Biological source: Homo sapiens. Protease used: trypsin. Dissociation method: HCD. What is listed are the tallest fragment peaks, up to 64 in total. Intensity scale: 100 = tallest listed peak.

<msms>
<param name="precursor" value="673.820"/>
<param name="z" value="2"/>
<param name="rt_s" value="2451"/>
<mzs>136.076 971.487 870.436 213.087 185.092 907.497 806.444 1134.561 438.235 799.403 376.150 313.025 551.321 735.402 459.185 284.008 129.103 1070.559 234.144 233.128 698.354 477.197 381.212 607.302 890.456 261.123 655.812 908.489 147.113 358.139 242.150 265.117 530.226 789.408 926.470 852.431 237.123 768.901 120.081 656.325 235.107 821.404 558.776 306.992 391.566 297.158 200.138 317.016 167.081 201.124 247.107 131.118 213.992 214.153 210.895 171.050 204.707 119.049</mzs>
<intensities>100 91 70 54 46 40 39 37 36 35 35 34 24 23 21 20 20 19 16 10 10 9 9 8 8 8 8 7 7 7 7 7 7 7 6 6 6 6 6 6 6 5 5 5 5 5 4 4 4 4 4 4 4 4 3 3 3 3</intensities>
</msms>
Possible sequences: {"DPYTATM[Oxidation]IGFSK": 0.99}
Matched intensity: 73%
Backbone bonds with an ion: 10 of 11
From protein: TBC1 domain family member 15 (TBC1D15, Q8TC07)
Organism: Homo sapiens
Neutral mass: 1345.625 Da
Order not shown by the fragments: D1-P2
Matched peaks: 120.081: imm. F; 129.103: y1-H2O; 136.076: imm. Y; 147.113: y1; 185.092: a2; 213.087: b2; 233.128: internal PY-CO; 234.144: y2; 235.107: internal FS; 237.123: internal YT-CO; 247.107: internal YT-H2O; 261.123: internal PY; 265.117: internal YT; 358.139: b3-H2O; 376.150: b3; 381.212: y3; 438.235: y4; 459.185: b4-H2O; 477.197: b4; 530.226: b5-H2O; 551.321: y5; 558.776: y10-H2O 2+; 607.302: y11-H2O 2+; 698.354: y6; 735.402: y7-CH4SO; 799.403: y7; 806.444: y8-CH4SO; 852.431: y8-H2O; 870.436: y8; 971.487: y9